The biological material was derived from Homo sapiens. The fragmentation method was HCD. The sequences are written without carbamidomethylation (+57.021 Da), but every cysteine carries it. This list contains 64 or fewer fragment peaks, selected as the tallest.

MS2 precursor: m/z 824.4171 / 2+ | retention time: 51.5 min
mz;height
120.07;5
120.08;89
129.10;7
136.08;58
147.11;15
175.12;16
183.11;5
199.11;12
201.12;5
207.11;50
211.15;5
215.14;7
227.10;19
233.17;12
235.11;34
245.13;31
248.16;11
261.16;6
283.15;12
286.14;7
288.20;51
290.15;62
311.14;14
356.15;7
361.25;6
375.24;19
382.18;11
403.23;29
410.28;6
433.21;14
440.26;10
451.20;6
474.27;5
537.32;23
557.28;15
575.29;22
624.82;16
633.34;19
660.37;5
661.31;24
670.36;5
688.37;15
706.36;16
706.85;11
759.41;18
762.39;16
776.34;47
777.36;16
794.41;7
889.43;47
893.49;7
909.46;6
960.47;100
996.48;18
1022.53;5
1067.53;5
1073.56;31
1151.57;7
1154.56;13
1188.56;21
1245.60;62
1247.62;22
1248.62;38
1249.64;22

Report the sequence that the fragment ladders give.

Precursor (2+) at m/z 824.4171: neutral mass 1646.820 Da.

From the C-terminus, the y series, with water plus one proton (19.018) as its origin:
y1 175.12: +156.10 = R
y2 288.20: +113.08 = L/I
y ion 661.31: +373.11 = a gap (residues unknown)
y ion 776.34: +115.03 = D
y ion 889.43: +113.09 = L/I
y ion 960.47: +71.04 = A
y ion 1073.56: +113.09 = L/I
The whole peptide (MH+) lies 574.27 above the last y ion, matching a gap (residues unknown)

b series, N-terminal end first, starting from the mass of a proton (1.007):
b ion 290.15: +289.14 = a gap (residues unknown)
b ion 403.23: +113.08 = L/I
b ion 575.29: +172.06 = a gap consistent with D + G
b ion 688.37: +113.08 = L/I
b ion 759.41: +71.04 = A
b ion 1245.60: +486.19 = a gap (residues unknown)
Last b ion to whole peptide (MH+, less water): 384.22 = a gap (residues unknown)

Given the precursor mass, the b ion at 1245.60 and the y ion at 661.31 break bonds that are 258.08 apart: maybe E + E
Given the precursor mass, the b ion at 1245.60 and the y ion at 288.20 break bonds that are 115.03 apart: D

So far the sequence reads (289.14 Da)L(172.06 Da)LALD(258.08 Da)DLR, with masses in place of the unread parts. L stands for leucine or isoleucine, which have the same mass.

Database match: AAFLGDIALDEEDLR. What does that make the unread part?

- AAF: calculated 289.143, observed 289.14
- GD: calculated 172.048, observed 172.06
- EE: calculated 258.085, observed 258.08
The whole peptide comes to 1646.815 Da, against 1646.820 measured.

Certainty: 0.99
Fragment matches: 175.12: y1; 288.20: y2; 661.31: y5; 776.34: y6; 889.43: y7; 960.47: y8; 1073.56: y9; 290.15: b3; 403.23: b4; 575.29: b6; 688.37: b7; 759.41: b8; 1245.60: b12; 557.28: b6-H2O; 670.36: b7-H2O; 375.24: a4; 660.37: a7; 233.17: internal FL-CO; 261.16: internal FL; 286.14: internal LGD; 433.21: internal FLGD; 120.08: F immonium